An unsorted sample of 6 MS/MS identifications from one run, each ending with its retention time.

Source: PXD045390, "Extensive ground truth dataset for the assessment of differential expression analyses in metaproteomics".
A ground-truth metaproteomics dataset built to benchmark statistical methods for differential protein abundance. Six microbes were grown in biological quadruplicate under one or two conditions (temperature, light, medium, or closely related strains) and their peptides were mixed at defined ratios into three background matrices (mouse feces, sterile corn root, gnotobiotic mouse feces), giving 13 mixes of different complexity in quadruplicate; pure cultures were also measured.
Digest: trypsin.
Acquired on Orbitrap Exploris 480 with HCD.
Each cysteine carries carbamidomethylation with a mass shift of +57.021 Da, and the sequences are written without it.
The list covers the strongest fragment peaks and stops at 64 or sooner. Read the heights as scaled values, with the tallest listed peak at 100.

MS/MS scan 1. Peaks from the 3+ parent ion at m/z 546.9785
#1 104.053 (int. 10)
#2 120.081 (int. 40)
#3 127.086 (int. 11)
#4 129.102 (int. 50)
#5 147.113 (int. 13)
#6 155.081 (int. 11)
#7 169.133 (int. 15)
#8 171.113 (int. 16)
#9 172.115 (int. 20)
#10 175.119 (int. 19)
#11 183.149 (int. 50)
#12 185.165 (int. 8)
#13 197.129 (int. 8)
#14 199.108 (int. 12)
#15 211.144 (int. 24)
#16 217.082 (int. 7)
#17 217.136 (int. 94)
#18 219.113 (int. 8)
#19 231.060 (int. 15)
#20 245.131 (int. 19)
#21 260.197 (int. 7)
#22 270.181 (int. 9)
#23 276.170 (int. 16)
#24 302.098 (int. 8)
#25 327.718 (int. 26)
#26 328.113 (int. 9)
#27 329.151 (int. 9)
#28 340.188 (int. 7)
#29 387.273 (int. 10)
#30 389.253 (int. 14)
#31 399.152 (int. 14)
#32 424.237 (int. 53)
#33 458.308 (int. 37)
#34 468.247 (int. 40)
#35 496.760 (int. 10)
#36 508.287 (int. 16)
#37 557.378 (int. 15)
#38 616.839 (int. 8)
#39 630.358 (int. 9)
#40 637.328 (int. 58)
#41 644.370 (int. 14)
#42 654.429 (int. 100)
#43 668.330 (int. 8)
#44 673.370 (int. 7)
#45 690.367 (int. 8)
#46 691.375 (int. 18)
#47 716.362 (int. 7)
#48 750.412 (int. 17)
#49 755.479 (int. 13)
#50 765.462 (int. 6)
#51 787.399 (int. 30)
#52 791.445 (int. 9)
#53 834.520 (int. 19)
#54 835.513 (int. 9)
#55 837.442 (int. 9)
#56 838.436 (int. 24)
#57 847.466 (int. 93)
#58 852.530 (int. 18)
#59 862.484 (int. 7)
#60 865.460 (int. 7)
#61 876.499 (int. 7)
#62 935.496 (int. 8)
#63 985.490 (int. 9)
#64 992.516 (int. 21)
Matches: {"FKLPDDAPTPVALVR": "99%"}
Fragment assignments:
175.119  y1
387.273  y3
458.308  y4
557.378  y5
654.429  y6
327.718  y6 2+
755.479  y7
852.530  y8
276.170  b2
389.253  b3
716.362  b6
787.399  b7
985.490  b9
834.520  y8-H2O
835.513  y8-NH3
616.839  y12-H2O 2+
673.370  y13-H2O 2+
302.098  DDA internal
328.113  PDD internal
399.152  PDDA internal
120.081  F immonium
Probable co-eluting peptide: MIPIEFVSR [z=2] - b2 245.131, y4 508.287, y5 637.328, y6 750.412, y7 847.466
RT (min): 96.9

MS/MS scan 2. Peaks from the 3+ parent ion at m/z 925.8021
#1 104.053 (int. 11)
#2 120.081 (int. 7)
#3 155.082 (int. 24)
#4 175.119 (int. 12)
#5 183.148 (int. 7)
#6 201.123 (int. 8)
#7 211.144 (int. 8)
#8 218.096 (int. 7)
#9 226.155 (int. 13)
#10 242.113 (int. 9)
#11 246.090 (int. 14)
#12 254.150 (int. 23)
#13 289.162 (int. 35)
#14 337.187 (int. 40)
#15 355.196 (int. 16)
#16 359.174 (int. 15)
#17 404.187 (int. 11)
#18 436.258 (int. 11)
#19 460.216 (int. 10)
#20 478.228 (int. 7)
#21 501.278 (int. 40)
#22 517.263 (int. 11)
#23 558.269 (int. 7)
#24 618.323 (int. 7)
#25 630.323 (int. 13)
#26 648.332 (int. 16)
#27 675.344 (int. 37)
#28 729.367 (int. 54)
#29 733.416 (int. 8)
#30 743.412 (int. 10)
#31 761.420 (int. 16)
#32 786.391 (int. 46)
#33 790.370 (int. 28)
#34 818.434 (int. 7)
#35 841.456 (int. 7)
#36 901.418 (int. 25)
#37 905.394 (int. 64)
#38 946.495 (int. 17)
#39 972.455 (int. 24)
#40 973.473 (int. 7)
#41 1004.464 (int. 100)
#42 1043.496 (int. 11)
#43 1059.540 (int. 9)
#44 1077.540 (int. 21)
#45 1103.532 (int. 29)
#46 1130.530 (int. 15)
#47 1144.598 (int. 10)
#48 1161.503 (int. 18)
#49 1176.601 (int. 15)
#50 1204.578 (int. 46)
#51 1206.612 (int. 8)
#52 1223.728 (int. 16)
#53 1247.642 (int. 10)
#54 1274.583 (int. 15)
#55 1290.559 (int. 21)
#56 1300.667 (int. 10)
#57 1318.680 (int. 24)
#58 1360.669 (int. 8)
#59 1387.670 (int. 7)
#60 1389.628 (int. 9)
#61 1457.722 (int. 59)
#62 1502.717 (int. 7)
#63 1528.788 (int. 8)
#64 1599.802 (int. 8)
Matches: {"TSAFAGLLGQMVAAPGVTVVDDGTIDNR": "99%"}
Fragment assignments:
175.119  y1
289.162  y2
404.187  y3
618.323  y5
675.344  y6
790.370  y7
905.394  y8
1004.464  y9
1103.532  y10
1204.578  y11
1360.669  y13
1457.722  y14
729.367  y14 2+
1599.802  y16
478.228  b5
648.332  b7
761.420  b8
818.434  b9
946.495  b10
1077.540  b11
1176.601  b12
1247.642  b13
1318.680  b14
242.113  b3-H2O
460.216  b5-H2O
630.323  b7-H2O
743.412  b8-H2O
1059.540  b11-H2O
1300.667  b14-H2O
155.082  PG internal
201.123  VT internal
254.150  PGV internal
355.196  PGVT internal
104.053  M immonium
120.081  F immonium
Probable co-eluting peptide: NMITGAAQMDGAILVCSAADGPMPQTR [z=3] - b2 246.090, b3 359.174, y4 501.278, y7 786.391, y8 901.418, y9 972.455, y10 1043.496, y11 1130.530, b12 1161.503, b13 1274.583, y12 1290.559, b14 1387.670, y13 1389.628, y14 1502.717
RT (min): 125.0

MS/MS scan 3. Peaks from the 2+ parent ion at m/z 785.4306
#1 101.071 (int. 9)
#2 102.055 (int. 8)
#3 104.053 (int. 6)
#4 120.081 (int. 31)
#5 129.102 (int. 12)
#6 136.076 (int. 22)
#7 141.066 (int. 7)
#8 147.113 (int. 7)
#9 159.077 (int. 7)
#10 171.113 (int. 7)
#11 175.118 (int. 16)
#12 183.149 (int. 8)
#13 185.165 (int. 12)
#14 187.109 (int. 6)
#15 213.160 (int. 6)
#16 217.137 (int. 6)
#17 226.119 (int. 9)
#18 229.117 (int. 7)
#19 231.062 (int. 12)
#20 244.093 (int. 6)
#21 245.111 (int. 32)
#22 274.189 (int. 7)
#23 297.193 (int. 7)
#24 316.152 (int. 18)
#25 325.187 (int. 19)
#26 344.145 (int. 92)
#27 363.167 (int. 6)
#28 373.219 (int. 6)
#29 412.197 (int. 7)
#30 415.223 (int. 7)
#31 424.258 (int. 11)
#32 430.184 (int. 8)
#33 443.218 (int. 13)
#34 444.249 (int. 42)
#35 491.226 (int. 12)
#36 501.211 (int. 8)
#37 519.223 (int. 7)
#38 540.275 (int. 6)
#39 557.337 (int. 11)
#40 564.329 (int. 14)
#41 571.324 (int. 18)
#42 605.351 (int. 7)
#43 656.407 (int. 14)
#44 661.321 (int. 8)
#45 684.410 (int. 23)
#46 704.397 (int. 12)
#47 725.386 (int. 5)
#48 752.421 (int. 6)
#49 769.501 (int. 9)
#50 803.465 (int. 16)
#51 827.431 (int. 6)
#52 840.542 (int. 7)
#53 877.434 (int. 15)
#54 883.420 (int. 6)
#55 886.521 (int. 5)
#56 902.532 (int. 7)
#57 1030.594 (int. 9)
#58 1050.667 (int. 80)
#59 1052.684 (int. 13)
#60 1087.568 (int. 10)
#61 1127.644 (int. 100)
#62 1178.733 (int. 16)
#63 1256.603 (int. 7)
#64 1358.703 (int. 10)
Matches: {"DDLVPGAVVFIPAEK": "99%"}
Fragment assignments:
147.113  y1
444.249  y4
557.337  y5
704.397  y6
803.465  y7
902.532  y8
1030.594  y10
1127.644  y11
564.329  y11 2+
231.062  b2
344.145  b3
443.218  b4
540.275  b5
129.102  y1-H2O
605.351  y12-NH3 2+
316.152  a3
171.113  AV internal
185.165  LV-CO internal
213.160  LV internal
226.119  PGA internal
229.117  DL internal
325.187  VPGA internal
424.258  PGAVV internal
571.324  PGAVVF internal
102.055  E immonium
120.081  F immonium
RT (min): 120.0

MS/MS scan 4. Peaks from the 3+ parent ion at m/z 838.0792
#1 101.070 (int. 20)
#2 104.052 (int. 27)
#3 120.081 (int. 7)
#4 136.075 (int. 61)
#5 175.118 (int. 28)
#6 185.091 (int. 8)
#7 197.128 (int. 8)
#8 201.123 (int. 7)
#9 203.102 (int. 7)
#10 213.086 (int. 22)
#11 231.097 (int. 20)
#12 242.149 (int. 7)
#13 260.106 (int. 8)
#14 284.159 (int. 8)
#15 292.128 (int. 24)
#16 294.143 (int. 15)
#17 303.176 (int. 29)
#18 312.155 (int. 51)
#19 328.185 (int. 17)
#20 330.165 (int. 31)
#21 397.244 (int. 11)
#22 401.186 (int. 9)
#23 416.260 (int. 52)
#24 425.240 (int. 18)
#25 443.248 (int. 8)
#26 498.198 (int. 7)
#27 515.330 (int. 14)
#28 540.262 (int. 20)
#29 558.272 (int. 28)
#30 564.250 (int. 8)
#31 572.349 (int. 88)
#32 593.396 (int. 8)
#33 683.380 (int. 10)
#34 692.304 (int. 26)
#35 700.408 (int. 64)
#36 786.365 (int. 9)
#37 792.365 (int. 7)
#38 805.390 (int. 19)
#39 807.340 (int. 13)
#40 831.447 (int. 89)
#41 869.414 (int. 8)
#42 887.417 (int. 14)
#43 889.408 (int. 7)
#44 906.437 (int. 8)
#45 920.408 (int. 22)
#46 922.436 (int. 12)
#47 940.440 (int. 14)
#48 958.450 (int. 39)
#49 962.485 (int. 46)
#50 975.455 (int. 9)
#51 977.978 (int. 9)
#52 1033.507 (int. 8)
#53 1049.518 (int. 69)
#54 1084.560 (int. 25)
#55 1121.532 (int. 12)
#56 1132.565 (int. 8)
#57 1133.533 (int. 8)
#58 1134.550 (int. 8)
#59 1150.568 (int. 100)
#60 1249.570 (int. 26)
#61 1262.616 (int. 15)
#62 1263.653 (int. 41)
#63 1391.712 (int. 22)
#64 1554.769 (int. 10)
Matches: {"ETVLDPMTAYQITSMMQGVIQR": "99%"}
Fragment assignments:
175.118  y1
303.176  y2
416.260  y3
515.330  y4
572.349  y5
700.408  y6
831.447  y7
962.485  y8
1049.518  y9
1150.568  y10
1263.653  y11
1391.712  y12
1554.769  y13
977.978  y17 2+
231.097  b2
330.165  b3
443.248  b4
558.272  b5
786.365  b7
887.417  b8
958.450  b9
1249.570  b11
683.380  y6-NH3
1132.565  y10-H2O
1133.533  y10-NH3
213.086  b2-H2O
312.155  b3-H2O
425.240  b4-H2O
540.262  b5-H2O
940.440  b9-H2O
203.102  a2
201.123  TV internal
242.149  QI internal
260.106  MQ internal
292.128  YQ internal
328.185  VLD internal
401.186  PMTA internal
564.250  PMTAY internal
692.304  PMTAYQ internal
101.070  Q immonium
104.052  M immonium
136.075  Y immonium
RT (min): 127.8

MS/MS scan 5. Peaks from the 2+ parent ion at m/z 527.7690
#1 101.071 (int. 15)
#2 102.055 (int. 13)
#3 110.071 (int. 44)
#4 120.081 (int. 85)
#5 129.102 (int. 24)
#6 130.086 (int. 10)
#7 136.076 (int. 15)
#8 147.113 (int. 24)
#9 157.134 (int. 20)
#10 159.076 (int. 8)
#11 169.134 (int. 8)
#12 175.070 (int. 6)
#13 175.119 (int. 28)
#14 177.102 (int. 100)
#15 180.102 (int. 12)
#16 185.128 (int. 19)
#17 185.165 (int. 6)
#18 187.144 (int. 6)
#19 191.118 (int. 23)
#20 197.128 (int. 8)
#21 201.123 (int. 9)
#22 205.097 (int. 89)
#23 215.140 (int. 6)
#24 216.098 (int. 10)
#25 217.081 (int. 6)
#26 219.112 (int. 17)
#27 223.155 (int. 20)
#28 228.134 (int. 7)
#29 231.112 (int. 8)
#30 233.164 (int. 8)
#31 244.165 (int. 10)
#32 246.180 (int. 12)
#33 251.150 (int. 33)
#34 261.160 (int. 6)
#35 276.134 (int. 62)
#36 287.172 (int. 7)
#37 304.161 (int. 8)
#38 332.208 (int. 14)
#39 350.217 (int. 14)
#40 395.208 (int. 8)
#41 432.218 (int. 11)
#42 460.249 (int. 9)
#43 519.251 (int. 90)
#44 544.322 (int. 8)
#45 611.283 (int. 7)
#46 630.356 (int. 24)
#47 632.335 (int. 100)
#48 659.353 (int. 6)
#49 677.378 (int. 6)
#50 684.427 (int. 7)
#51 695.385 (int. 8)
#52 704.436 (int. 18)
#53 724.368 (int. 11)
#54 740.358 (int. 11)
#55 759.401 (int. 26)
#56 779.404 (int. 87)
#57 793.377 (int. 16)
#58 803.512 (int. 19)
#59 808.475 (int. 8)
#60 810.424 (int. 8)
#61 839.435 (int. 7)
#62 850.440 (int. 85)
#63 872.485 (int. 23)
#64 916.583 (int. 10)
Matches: {"GFAFLSQER": "99%"}
Fragment assignments:
175.119  y1
304.161  y2
432.218  y3
519.251  y4
632.335  y5
779.404  y6
850.440  y7
205.097  b2
276.134  b3
177.102  a2
191.118  FA-CO internal
201.123  LS internal
216.098  SQ internal
219.112  FA internal
233.164  FL-CO internal
261.160  FL internal
101.071  Q immonium
102.055  E immonium
120.081  F immonium
Probable co-eluting peptide: HLVPFTIVK [z=2] - y1 147.113, y2 246.180, b2 251.150, b3 350.217, b6 695.385, y6 704.436, b7 808.475, y8 916.583
RT (min): 80.3

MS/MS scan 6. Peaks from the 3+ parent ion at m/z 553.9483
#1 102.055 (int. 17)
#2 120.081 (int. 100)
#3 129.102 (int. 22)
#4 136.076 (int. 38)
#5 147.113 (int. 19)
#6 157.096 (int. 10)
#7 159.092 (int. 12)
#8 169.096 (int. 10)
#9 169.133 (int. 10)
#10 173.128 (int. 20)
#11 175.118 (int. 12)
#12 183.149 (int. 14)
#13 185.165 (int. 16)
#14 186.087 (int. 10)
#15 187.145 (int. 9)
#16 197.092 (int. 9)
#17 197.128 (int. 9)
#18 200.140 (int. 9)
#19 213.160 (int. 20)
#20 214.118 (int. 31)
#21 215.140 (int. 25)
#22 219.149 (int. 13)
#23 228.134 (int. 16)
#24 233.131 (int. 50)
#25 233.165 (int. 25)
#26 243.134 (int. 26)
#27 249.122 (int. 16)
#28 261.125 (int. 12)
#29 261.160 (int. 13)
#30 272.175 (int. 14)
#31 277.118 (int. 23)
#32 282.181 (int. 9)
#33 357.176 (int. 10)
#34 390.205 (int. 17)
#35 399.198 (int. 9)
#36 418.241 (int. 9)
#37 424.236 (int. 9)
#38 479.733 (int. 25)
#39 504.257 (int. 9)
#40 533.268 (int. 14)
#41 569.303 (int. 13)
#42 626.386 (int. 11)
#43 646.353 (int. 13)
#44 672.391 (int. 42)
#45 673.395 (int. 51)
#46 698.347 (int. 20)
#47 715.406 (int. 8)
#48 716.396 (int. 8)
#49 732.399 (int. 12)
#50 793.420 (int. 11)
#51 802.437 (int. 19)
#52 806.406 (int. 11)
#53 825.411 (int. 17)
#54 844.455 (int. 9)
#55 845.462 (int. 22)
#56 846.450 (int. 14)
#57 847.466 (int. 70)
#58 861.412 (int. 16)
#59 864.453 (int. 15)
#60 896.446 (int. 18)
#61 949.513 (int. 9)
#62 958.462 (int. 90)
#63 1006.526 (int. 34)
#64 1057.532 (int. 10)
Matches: {"VNLEFVPYEGLHDK": "99%"}
Fragment assignments:
147.113  y1
399.198  y3
569.303  y5
698.347  y6
861.412  y7
958.462  y8
479.733  y8 2+
1057.532  y9
214.118  b2
129.102  y1-H2O
197.092  b2-NH3
357.176  NLE internal
390.205  LEF internal
102.055  E immonium
120.081  F immonium
136.076  Y immonium
RT (min): 89.9